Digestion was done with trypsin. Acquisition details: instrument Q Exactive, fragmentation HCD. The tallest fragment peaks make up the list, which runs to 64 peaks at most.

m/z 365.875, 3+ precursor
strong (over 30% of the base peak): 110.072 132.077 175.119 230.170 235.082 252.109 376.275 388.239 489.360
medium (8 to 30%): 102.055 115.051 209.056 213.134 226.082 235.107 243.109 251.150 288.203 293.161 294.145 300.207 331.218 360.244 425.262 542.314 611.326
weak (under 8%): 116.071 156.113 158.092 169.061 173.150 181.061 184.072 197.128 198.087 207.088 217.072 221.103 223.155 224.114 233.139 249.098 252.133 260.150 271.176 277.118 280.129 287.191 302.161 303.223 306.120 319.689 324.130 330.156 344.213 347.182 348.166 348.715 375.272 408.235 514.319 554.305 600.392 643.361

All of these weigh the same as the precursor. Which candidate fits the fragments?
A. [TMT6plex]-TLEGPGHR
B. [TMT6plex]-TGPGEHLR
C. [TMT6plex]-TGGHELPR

[TMT6plex]-TGPGEHLR, candidate B. Matched b and y ions: 2 for A, 9 for B and 3 for C.

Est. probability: 99%
What each peak is: 175.119: y1 | 288.203: y2 | 425.262: y3 | 213.134: y3²⁺ | 554.305: y4 | 611.326: y5 | 331.218: b1 | 388.239: b2 | 542.314: b4 | 158.092: y1-NH3 | 271.176: y2-NH3 | 408.235: y3-NH3 | 303.223: a1 | 360.244: a2 | 514.319: a4 | 306.120: int(GEH-H2O) | 324.130: int(GEH) | 102.055: Imm-E | 110.072: Imm-H | 230.170: tag ion